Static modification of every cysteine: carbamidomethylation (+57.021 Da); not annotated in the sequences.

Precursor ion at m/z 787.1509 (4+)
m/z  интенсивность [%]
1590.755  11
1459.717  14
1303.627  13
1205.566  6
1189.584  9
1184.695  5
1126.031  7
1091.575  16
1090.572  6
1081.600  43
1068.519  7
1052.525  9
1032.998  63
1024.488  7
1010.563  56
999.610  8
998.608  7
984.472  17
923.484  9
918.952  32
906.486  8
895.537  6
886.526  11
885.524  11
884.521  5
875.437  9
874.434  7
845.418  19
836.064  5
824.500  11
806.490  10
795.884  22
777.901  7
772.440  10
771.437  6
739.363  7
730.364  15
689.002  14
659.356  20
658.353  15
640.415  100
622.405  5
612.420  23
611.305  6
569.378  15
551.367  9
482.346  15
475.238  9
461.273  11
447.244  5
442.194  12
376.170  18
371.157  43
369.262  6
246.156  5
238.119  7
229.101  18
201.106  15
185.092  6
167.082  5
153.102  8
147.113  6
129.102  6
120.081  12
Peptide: RVIISAPSADAPMFVMGVNHEK(prop)YDNSLK
Match probability: 90%
Modifications: propionylation on K22 | Mass error: +0.3 ppm | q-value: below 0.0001 | Protein: Glyceraldehyde-3-phosphate dehydrogenase (GAPDH, P04406) | Residues: 118-145 | Precursor neutral mass: 3144.574 Da | Order taken from the database: R1-I3, P7-S8, G17-V18, Y23-D24, N25-L27
Peak identities:
m/z 640.415: b6
m/z 1032.998: y17++
m/z 1010.563: b10
m/z 371.157: int. PSAD
m/z 1081.600: b11
m/z 918.952: y15++
m/z 612.420: a6
m/z 795.884: y13++
m/z 845.418: y14++
m/z 376.170: int. PMF
m/z 229.101: int. PM
m/z 984.472: y16++
m/z 569.378: b5
m/z 201.106: int. PM-CO
m/z 482.346: b4
m/z 730.364: y12++
m/z 689.002: y17+++
m/z 1459.717: y12
m/z 1303.627: y10
m/z 442.194: int. PSADA
m/z 120.081: b2-NH3++
m/z 461.273: y4
m/z 1590.755: y13
m/z 824.500: b8
m/z 806.490: b8-H2O
m/z 475.238: int. PMFV
m/z 923.484: y7
m/z 1189.584: y9
m/z 551.367: b5-H2O
m/z 1052.525: y8
m/z 1126.031: y19++
m/z 1068.519: y18++
m/z 1024.488: y17-NH3++
m/z 739.363: y6
m/z 129.102: y1-H2O
m/z 369.262: b3
m/z 147.113: y1
m/z 185.092: int. PS
m/z 895.537: b9
m/z 167.082: int. PS-H2O
m/z 836.064: y22+++
m/z 622.405: b6-H2O

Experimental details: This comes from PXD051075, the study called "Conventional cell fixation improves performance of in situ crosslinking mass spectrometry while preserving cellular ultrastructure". Organisms in this study: Escherichia coli and Homo sapiens. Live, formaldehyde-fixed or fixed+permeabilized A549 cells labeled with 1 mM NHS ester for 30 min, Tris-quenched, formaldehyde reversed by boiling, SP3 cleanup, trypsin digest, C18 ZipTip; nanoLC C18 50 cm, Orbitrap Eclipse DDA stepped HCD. Conditions of this sample: strain: A549; material: cells; treatment: no fixation; dose: 1 mM labeling reagent; time: 30 min labeling; medium: Ham's F-12K with 10% FBS. The enzyme used for digestion was trypsin. For these measurements the instrument was Orbitrap Eclipse and fragmentation was done by HCD.